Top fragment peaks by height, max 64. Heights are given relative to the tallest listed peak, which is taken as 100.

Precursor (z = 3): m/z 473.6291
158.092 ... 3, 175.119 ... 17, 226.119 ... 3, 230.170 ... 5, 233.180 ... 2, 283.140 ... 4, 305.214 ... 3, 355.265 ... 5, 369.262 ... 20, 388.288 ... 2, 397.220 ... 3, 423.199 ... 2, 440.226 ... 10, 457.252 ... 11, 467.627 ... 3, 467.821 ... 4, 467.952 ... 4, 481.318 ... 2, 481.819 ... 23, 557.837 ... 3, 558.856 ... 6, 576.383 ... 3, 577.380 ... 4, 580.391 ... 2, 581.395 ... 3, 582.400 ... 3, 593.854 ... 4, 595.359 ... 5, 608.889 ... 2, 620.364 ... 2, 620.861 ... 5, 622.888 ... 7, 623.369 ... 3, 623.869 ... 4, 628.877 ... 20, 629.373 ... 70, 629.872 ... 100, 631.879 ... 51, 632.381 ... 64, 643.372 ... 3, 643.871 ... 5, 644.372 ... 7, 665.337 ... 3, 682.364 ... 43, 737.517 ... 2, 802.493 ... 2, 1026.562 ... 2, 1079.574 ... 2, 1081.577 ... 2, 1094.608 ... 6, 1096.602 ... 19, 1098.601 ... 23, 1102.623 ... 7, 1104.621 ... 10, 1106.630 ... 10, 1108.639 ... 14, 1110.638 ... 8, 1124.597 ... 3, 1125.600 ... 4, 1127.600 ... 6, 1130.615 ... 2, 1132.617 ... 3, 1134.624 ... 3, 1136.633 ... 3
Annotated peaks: 175.12 y1, 457.25 y4, 682.36 y6, 737.52 b1, 369.26 b1 2+, 481.82 b3 2+, 558.86 b5 2+, 622.89 b6 2+, 158.09 y1-NH3, 440.23 y4-NH3, 665.34 y6-NH3, 467.63 precursor-H2O 3+, 467.95 precursor-NH3 3+, 283.14 internal QPG, 305.21 whole tag
Leading candidate: [TMTpro]-K[TMTpro]PQPGQR
Match confidence: 0.85
Alternatives: none
Formula: C50[13C]14H109N15[15N]4O16 | Calculated mass: 1417.8651 Da | Precursor error: +0.3 ppm | Matched intensity: 23% | Bond coverage: 4 of 6 | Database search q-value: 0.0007

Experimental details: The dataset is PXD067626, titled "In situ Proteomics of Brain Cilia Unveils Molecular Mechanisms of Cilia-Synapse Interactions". The sample comes from Mus musculus. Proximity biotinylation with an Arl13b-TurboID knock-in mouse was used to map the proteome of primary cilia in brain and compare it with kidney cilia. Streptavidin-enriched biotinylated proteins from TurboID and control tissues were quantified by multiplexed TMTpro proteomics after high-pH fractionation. Sample details: extract: streptavidin-enriched biotinylated proteins; fraction: fraction 10. Cleaved with trypsin. Acquired with HCD fragmentation.